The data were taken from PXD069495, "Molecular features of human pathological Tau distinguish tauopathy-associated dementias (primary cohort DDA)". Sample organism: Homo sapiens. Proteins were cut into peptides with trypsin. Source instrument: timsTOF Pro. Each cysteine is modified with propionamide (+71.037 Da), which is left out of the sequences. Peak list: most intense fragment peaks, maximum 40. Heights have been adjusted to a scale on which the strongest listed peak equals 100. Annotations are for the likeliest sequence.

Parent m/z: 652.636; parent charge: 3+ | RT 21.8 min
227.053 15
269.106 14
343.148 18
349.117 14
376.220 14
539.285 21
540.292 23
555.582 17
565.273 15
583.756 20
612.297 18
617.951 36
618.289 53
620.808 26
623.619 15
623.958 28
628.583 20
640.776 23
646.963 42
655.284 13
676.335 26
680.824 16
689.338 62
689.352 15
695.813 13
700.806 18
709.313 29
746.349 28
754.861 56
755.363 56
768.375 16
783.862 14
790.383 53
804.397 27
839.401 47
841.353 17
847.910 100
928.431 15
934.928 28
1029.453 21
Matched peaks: y3+ +TQK (376.22); y4+ +Y (539.29); y5+ +H (676.34); y6+ +N (790.38); y10++ (620.81); y11++ +H (689.34); y12++ +M (754.86); y13++ +V (804.40); y14++ +S (847.91); y15++ +C (934.93); y15+++ (623.62); b3+ +SCS (349.12); b9+ (1029.45); b10++ +H (583.76); b11++ +N (640.78); b12++ +H (709.31); b14++ +YT (841.35); y10-NH3++ (612.30); y11-NH3++ (680.82); y12-NH3++ (746.35); y14-NH3++ (839.40); b12-NH3++ (700.81); precursor-NH3+++ (646.96); MH internal (269.11); y15+++ 13C (623.96); y12++ 13C (755.36)
Suggested sequence: SCSVMHEALHNHYTQK (prob. 0.99)
Molecular formula: C82H126N26O26S2
Matched intensity: 74%
Cleavages seen: 12 of 15
Order not shown by the fragments: E7-L9, Q15-K16